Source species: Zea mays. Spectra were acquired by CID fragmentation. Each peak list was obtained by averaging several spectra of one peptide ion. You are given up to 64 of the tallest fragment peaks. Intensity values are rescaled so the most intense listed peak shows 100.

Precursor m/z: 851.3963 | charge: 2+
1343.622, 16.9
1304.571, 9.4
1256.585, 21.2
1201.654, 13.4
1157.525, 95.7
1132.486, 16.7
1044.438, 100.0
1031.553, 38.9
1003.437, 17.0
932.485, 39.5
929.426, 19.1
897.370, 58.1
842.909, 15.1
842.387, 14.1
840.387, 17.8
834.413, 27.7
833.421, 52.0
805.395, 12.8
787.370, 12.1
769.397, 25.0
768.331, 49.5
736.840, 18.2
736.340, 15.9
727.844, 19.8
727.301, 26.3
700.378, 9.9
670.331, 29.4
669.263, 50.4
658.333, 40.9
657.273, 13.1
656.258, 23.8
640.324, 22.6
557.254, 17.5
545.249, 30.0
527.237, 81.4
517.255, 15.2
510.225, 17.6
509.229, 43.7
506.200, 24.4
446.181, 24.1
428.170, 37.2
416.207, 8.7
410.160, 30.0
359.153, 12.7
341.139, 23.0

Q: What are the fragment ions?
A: y4 (506.200), y5 (669.263), y6 (768.331), y7 (897.370), y8 (1044.438), y9 (1157.525), y10 (1256.585), y11 (1343.622), y12²⁺ (736.340), b3 (359.153), b4 (446.181), b5 (545.249), b6 (658.333), b7 (805.395), b3-H2O (341.139), b4-H2O (428.170), b5-H2O (527.237), b6-H2O (640.324), a5 (517.255), p-H2O²⁺ (842.387), int. TQSV (416.207), y12²⁺ 13C (736.840)

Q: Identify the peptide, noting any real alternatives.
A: ETQSVIFEVYDEDK (confident, 99%)

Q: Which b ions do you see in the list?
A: b3, b4, b5, b6 and b7.

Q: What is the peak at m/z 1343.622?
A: The peak at m/z 1343.622 is y11: the last 11 residues (SVIFEVYDEDK), charge 1+.